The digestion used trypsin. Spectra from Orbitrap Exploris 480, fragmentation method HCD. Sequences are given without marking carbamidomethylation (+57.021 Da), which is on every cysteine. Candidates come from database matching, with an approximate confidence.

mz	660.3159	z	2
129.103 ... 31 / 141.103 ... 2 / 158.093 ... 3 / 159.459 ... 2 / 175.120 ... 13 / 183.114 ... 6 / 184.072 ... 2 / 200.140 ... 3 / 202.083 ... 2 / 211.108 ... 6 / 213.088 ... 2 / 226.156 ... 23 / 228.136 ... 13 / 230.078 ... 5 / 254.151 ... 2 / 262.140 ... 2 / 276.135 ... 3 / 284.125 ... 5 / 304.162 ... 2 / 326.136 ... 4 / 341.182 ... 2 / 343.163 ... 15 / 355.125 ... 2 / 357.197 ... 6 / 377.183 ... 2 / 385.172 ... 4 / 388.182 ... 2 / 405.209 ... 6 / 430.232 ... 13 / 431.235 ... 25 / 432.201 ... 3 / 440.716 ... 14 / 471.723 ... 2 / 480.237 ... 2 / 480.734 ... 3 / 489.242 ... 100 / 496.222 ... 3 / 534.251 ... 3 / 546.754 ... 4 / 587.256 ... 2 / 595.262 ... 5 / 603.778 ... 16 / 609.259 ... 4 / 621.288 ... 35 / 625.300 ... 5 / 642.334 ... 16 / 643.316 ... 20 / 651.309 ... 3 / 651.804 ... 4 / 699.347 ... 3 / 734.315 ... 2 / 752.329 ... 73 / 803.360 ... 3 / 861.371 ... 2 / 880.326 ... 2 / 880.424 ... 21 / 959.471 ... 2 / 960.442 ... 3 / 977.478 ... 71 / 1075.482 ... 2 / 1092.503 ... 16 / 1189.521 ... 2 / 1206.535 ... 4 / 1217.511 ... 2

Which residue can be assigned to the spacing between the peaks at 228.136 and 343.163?
The residue mass of aspartate (D) is 115.027, which matches the gap of 115.027.

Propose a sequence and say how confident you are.
  LNDPKMSETER	99%

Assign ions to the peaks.
* 175.120 = y1
* 304.162 = y2
* 405.209 = y3
* 534.251 = y4
* 621.288 = y5
* 752.329 = y6
* 880.424 = y7
* 440.716 = y7^2
* 977.478 = y8
* 489.242 = y8^2
* 1092.503 = y9
* 546.754 = y9^2
* 603.778 = y10^2
* 228.136 = b2
* 343.163 = b3
* 699.347 = b6
* 158.093 = y1-NH3
* 388.182 = y3-NH3
* 734.315 = y6-H2O
* 432.201 = y7-NH3^2
* 959.471 = y8-H2O
* 960.442 = y8-NH3
* 480.237 = y8-H2O^2
* 480.734 = y8-NH3^2
* 1075.482 = y9-NH3
* 1189.521 = y10-NH3
* 595.262 = y10-NH3^2
* 211.108 = b2-NH3
* 326.136 = b3-NH3
* 200.140 = a2
* 651.309 = precursor-H2O^2
* 651.804 = precursor-NH3^2
* 202.083 = internal-ND-CO
* 213.088 = internal-DP
* 226.156 = internal-PK
* 230.078 = internal-ND
* 341.182 = internal-DPK
* 357.197 = internal-PKM

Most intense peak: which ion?
The signal at m/z 489.242 corresponds to y8^2, namely the last 8 residues (PKMSETER), charge 2+.

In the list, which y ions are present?
y1, y2, y3, y4, y5, y6, y7, y8, y9 and y10.

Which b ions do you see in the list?
b2, b3 and b6.